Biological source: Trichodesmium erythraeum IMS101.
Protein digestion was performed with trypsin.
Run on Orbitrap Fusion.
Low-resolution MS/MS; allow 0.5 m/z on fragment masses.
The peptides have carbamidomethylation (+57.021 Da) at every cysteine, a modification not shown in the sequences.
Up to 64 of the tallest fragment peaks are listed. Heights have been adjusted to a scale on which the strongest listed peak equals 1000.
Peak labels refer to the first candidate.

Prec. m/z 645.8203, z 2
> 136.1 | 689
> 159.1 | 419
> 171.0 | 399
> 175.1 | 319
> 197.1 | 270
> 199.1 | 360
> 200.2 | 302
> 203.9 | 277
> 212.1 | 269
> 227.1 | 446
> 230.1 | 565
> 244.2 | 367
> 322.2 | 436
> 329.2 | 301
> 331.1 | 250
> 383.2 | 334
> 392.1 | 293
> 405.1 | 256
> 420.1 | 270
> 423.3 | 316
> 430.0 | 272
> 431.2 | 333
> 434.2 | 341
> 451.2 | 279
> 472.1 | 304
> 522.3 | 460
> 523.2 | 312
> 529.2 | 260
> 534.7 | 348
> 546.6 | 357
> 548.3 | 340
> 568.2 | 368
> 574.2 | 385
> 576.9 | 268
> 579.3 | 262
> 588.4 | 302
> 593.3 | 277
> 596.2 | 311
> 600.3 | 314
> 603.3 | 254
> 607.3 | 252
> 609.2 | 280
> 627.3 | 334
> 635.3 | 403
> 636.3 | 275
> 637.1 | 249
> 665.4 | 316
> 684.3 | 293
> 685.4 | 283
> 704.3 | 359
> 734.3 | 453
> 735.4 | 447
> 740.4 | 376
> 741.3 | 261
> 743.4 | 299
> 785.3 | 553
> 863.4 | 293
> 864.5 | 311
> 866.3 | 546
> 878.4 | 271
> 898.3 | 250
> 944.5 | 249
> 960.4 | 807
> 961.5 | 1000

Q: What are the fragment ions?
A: y1 (175.1), y2 (322.2), y3 (451.2), y4 (522.3), y5 (635.3), y6 (734.3), y7 (863.4), y8 (960.4), y10++ (588.4), b2 (230.1), b3 (331.1), b2-H2O (212.1), a5 (529.2)

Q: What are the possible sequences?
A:
1. DNTPEVLAEFR - 99%

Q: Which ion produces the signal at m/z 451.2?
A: The peak at m/z 451.2 is assigned to y3, which represents the last 3 residues (EFR), charge 1+.

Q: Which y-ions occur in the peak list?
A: y1, y2, y3, y4, y5, y6, y7, y8 and y10.